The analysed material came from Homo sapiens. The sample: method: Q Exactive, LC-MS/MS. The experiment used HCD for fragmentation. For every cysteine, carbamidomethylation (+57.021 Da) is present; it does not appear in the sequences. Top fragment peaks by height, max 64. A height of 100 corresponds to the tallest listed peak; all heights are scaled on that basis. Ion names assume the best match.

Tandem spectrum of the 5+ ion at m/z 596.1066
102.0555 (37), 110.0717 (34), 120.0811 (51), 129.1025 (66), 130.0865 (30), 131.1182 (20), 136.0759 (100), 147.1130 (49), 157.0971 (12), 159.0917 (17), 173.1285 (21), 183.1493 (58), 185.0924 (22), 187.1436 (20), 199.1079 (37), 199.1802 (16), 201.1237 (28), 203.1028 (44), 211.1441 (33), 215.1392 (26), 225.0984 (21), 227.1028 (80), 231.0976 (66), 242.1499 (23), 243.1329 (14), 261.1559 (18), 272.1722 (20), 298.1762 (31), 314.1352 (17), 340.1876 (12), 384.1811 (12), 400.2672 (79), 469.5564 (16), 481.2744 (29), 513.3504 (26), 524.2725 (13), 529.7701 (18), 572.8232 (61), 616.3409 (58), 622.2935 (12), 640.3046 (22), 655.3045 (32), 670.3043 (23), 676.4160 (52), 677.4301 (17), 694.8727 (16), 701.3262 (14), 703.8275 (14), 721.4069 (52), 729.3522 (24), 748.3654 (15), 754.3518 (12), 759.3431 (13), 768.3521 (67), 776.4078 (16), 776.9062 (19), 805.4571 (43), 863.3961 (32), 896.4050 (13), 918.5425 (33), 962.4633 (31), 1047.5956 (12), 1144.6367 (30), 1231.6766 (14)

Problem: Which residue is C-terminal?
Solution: Residue: lysine (K).

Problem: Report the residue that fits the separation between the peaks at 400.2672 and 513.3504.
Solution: The match is leucine or isoleucine (L/I): gap 113.0832, residue mass 113.0841.

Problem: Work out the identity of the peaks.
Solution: 147.11 y1 +K, 400.27 y3 +PR, 513.35 y4 +I, 676.42 y5 +Y, 805.46 y6 +E, 918.54 y7 +L, 1144.64 y9 +PE, 572.82 y9 2+, 1231.68 y10 +S, 616.34 y10 2+, 721.41 y12 2+ +PL, 481.27 y12 3+, 242.15 b2 +LQ, 640.30 b6, 655.30 b12 2+, 703.83 b13 2+ +P, 469.56 b13 3+, 768.35 b14 2+ +E, 129.10 y1-H2O, 130.09 y1-NH3, 622.29 b6-H2O, 759.34 b14-H2O 2+, 157.10 int. SP-CO, 173.13 int. LS-CO, 183.15 int. PL-CO, 185.09 int. SP, 199.11 int. PE-CO, 201.12 int. LS, 211.14 int. PL, 215.14 int. EL-CO, 225.10 int. SH, 227.10 int. PE, 243.13 int. EL, 298.18 int. PLS, 314.14 int. SPE, 340.19 int. EPL, 524.27 int. PEPLS, 670.30 int. PEGKEE, 102.06 imm E, 110.07 imm H, 136.08 imm Y

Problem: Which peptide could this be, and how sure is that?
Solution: LQSHSSPEGKEEPEPLSPELEYIPRK
Match confidence: almost certain
Lower-ranked matches: none found

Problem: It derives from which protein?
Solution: Probable thioesterase PNKD (PNKD, Q8N490), residues 41 to 66.

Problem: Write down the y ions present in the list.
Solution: y1, y3, y4, y5, y6, y7, y9, y10 and y12.

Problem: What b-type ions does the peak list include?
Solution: b2, b6, b12, b13 and b14.